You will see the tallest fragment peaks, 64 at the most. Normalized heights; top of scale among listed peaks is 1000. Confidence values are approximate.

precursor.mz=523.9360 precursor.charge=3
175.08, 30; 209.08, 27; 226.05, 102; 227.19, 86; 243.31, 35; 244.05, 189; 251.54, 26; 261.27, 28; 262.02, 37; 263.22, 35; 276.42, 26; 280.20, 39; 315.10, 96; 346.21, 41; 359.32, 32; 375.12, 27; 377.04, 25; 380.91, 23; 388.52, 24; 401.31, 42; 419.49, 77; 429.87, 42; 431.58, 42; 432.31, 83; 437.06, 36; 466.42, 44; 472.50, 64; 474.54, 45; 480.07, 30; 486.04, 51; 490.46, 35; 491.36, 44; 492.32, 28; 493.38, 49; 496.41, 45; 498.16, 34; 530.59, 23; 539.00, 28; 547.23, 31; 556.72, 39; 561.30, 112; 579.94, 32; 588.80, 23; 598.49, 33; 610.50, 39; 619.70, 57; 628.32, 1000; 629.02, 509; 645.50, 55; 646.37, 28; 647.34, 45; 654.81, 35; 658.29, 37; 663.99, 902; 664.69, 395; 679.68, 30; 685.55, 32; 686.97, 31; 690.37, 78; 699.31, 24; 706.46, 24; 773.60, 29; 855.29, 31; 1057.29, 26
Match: DQAPEQKDQALAQK - 99%
Elemental formula: C65H108N20O25 | Monoisotopic mass: 1568.7794 Da | Mass error: +4.3 ppm | Matched intensity: 44% | Cleavages seen: 5 of 13 | Species: Bos taurus
Fragment matches: 226.05 is b2-H2O, 244.05 is b2, 315.10 is b3, 346.21 is y3, 579.94 is y10^2, 628.32 is y11^2, 658.29 is y6, 663.99 is y12^2

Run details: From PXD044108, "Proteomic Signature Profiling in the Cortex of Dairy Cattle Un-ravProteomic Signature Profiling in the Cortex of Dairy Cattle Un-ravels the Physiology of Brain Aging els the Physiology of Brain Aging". In terms of species, the sample is from Bos taurus. Protease: trypsin. How were the spectra acquired? On LTQ Orbitrap, using CID. Fragment masses are of low resolution, good to about 0.5 m/z.